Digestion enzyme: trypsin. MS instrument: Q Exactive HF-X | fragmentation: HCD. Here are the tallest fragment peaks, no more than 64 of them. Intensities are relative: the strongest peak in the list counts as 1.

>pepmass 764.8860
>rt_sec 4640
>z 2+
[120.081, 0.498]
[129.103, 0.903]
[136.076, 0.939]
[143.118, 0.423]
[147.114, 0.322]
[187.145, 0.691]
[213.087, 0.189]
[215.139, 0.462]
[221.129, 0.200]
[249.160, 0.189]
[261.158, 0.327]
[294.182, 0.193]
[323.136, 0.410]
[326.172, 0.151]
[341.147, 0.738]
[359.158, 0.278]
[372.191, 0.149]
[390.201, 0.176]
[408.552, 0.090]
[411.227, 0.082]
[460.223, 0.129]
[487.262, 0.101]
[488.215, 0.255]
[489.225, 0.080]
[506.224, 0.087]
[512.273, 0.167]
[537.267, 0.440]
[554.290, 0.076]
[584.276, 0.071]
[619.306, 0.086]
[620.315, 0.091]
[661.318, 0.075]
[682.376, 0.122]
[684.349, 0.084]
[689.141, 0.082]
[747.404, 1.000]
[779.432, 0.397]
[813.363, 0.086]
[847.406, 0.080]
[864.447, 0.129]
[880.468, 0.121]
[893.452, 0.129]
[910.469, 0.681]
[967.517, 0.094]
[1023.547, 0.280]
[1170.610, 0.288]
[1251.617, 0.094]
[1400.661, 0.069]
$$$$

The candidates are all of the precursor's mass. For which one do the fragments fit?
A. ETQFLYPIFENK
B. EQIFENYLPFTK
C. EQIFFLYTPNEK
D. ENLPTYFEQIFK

A

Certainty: 99%
Explained peaks:
147.114 y1 +K
261.158 y2 +N
390.201 y3 +E
537.267 y4 +F
747.404 y6 +PI
910.469 y7 +Y
1023.547 y8 +L
512.273 y8++
1170.610 y9 +F
359.158 b3 +ETQ
506.224 b4 +F
619.306 b5 +L
129.103 y1-H2O
372.191 y3-H2O
893.452 y7-NH3
213.087 b2-H2O
341.147 b3-H2O
488.215 b4-H2O
1251.617 b10-NH3
120.081 immonium F
136.076 immonium Y